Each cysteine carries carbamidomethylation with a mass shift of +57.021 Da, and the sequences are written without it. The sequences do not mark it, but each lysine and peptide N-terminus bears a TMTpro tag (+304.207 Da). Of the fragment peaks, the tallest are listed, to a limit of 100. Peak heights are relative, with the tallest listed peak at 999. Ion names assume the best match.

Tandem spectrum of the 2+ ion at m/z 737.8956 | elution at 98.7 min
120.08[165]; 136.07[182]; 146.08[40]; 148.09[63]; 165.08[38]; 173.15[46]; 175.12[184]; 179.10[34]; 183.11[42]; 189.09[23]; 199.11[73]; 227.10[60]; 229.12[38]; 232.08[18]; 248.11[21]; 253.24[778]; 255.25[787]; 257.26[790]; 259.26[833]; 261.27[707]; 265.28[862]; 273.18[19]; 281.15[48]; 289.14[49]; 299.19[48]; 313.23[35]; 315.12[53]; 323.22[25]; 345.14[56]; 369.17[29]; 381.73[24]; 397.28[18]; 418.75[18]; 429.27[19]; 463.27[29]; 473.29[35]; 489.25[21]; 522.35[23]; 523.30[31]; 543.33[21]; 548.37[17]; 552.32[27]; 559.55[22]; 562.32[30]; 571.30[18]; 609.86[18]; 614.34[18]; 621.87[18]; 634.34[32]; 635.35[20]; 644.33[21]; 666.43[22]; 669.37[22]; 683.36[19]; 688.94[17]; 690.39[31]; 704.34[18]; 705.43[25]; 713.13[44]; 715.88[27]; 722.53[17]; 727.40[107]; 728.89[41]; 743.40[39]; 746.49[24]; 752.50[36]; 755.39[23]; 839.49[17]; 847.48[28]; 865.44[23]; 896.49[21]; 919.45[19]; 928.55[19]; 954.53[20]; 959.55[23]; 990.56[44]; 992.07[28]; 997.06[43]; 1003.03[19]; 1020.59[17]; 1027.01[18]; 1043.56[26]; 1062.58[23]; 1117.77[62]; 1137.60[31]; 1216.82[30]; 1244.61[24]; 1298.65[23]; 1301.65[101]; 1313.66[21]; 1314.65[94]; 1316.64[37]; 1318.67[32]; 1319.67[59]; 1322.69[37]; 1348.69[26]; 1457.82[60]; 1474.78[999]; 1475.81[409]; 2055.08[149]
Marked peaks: {"immonium F": 120.08, "immonium Y": 136.07, "y1": 175.12, "b3-H2O": 562.32, "b4": 727.40, "p-H2O++": 728.89, "b8": 1137.60, "p": 1474.78}
Putative peptide: SSTFPELAYR
Est. probability: 90%
Modifications: only the fixed ones
Matched intensity: 18%
Bond coverage: 3 of 9
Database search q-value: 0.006
From protein: Phenylalanine--tRNA ligase beta subunit (Farsb, A0A9J7F7M2)
Protein's organism: Cricetulus griseus
Residues the ladder does not order: S1-F4, P5-A8

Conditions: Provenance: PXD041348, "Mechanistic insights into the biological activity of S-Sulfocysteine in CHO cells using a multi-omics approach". The sample analysed here came from Cricetulus griseus. Recorded for this sample: run type: fraction series; strain: CHO-K1 GS; material: cells; extract: tryptic peptides, high pH reversed-phase fraction; fraction: fraction 3. Enzyme used for proteolysis: trypsin. MS instrument: timsTOF Pro.